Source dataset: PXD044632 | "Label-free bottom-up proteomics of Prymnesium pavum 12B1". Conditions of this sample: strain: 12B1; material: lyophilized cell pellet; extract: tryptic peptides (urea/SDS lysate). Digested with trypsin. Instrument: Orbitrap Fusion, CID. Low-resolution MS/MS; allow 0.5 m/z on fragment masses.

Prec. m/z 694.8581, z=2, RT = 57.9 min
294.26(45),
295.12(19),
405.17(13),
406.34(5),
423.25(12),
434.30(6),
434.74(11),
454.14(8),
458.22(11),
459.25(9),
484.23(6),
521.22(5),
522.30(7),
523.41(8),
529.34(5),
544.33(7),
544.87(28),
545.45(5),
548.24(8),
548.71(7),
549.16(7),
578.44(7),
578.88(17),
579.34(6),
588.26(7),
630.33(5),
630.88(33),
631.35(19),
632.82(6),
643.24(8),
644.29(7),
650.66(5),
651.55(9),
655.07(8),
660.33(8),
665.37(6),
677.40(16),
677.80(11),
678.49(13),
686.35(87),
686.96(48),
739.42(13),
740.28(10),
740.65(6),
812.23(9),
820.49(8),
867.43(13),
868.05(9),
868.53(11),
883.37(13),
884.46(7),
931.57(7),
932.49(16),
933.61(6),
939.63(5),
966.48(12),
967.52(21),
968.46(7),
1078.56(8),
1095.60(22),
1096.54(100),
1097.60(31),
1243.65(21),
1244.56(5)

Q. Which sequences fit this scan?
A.
  EGDRPAIQVEFK 99%

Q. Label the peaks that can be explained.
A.
294.26	y2
423.25	y3
522.30	y4
931.57	y8
544.33	y9(2+)
630.33	y11(2+)
458.22	b4
739.42	b7
867.43	b8
966.48	b9
1095.60	b10
405.17	y3-H2O
1078.56	b10-NH3
686.35	precursor-H2O(2+)

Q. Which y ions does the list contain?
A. y2, y3, y4, y8, y9 and y11.

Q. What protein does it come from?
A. Uncharacterized protein (AB1Y20_023726, A0AB34JG77), residues 104 to 115 (other genes whose proteins hold it: 6).

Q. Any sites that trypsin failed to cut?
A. Missed sites: 0.

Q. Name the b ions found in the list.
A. b4, b7, b8, b9 and b10.